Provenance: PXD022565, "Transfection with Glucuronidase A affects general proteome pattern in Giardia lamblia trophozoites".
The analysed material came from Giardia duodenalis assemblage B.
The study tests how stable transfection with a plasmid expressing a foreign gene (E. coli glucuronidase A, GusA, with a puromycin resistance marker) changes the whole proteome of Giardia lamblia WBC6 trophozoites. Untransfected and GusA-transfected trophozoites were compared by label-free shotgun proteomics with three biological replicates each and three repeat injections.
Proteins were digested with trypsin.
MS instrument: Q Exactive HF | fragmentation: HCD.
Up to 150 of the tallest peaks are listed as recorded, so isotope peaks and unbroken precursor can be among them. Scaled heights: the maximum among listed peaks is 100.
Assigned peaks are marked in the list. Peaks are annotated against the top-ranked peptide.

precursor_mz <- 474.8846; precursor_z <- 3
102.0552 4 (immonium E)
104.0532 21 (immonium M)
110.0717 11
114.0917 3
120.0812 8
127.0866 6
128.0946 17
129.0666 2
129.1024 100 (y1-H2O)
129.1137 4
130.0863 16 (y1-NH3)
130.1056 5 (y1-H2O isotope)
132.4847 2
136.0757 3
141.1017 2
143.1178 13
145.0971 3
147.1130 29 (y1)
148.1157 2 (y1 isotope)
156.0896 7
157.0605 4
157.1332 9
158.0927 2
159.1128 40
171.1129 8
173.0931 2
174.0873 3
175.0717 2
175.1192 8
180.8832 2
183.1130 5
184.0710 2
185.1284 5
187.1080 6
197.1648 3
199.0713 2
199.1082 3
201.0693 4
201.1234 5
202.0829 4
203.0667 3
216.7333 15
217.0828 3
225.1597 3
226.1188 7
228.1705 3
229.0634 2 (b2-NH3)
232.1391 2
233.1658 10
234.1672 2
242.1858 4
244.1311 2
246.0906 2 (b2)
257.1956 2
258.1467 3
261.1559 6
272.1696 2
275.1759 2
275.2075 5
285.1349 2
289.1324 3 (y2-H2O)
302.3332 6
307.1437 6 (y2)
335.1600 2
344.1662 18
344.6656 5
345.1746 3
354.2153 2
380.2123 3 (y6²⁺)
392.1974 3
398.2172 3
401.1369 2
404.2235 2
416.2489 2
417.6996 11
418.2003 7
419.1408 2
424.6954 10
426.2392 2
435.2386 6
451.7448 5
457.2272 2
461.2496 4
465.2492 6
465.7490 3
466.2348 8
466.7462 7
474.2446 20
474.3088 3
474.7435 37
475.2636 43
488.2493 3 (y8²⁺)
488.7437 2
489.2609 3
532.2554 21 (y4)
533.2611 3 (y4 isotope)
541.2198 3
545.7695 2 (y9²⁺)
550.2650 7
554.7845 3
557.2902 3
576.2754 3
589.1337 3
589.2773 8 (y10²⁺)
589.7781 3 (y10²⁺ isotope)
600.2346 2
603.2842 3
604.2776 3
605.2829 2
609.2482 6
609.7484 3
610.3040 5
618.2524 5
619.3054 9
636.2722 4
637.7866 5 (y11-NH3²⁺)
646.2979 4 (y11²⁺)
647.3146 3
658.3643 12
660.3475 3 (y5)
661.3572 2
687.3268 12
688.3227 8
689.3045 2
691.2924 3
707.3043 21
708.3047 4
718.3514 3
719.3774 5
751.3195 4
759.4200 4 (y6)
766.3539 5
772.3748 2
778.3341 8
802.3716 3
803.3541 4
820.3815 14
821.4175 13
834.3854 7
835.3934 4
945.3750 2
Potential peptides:
* MNSDSEVKPQC[Carbamidomethyl]K (0.99)
Formula: C56H95N17O22S2; Calculated monoisotopic mass: 1421.6279 Da; Precursor error: +2.9 ppm; Intensity explained: 26%; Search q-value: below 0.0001; Order not shown by the fragments: S5-E6, P9-Q10
Apparently also in the isolation window: IFHDC[Carbamidomethyl]KK, charge 2, m/z 474.24; its peaks: y2 275.21, b3 398.22, y3 435.24, y4 550.27, y5 687.33